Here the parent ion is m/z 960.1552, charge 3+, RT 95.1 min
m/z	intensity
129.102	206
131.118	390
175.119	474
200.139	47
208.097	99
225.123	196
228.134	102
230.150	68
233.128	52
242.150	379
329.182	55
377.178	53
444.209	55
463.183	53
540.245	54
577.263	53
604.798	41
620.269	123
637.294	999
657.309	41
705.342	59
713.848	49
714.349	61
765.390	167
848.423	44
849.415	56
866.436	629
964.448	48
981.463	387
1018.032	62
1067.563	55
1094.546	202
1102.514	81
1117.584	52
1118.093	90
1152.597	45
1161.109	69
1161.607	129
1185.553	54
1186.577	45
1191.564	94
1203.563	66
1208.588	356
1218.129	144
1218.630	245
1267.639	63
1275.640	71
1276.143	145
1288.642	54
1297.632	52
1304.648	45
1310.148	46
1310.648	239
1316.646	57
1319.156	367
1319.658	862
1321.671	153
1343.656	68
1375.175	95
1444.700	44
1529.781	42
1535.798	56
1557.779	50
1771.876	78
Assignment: LQSDNSTVNRVETLLNLDTKPYSDR (firm, 99%)
Modifications: none
Formula: C121H200N36O45
Theoretical neutral mass: 2877.4468 Da
Mass error: -1.1 ppm
Matched intensity: 82%
Cleavages seen: 17 of 24
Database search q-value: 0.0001
Identified fragments: y(5) 637.294, y(23)(2+)+i 1319.658, y(7) 866.436, y(1) 175.119, y(8) 981.463, b(2) 242.150, y(23)(2+) 1319.156, y(10) 1208.588, y(21)(2+)+i 1218.630, y(23)-NH3(2+) 1310.648, y(9) 1094.546, b(2)-NH3 225.123, y(6) 765.390, y(11) 1321.671, y(22)(2+)+i 1276.143, y(21)(2+) 1218.129, b(21)-NH3(2+) 1161.607, y(5)-NH3 620.269, int(LN) 228.134, y(10)-NH3 1191.564, y(19)(2+)+i 1118.093, y(22)(2+) 1275.640, y(20)(2+) 1161.109, int(TK) 230.150, b(12) 1343.656, b(13)-H2O(2+)+i 714.349, y(7)-NH3 849.415, y(13) 1535.798, b(4) 444.209, b(3) 329.182, y(4) 540.245, int(PYSD) 463.183, y(3) 377.178, y(19)(2+) 1117.584, b(14) 1557.779, b(13)-H2O(2+) 713.848, int(LN-CO) 200.139, y(23)-H2O(2+) 1310.148, y(20)-NH3(2+) 1152.597, y(11)-NH3 1304.648, b(13) 1444.700, y(7)-H2O 848.423, a(14) 1529.781, y(10)(2+) 604.798

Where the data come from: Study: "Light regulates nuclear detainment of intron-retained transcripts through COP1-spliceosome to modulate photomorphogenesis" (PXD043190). The sample was sourced from Arabidopsis thaliana. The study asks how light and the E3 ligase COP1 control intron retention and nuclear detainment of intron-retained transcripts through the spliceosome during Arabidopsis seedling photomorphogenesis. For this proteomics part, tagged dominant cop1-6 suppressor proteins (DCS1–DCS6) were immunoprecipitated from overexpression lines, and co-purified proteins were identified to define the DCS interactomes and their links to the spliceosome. Sample conditions: genotype: DCS3 overexpression (HA tag); treatment: immunoprecipitation bait DCS3 (HA tag). Digestion of the proteins employed trypsin. These are HCD spectra acquired on Orbitrap Fusion.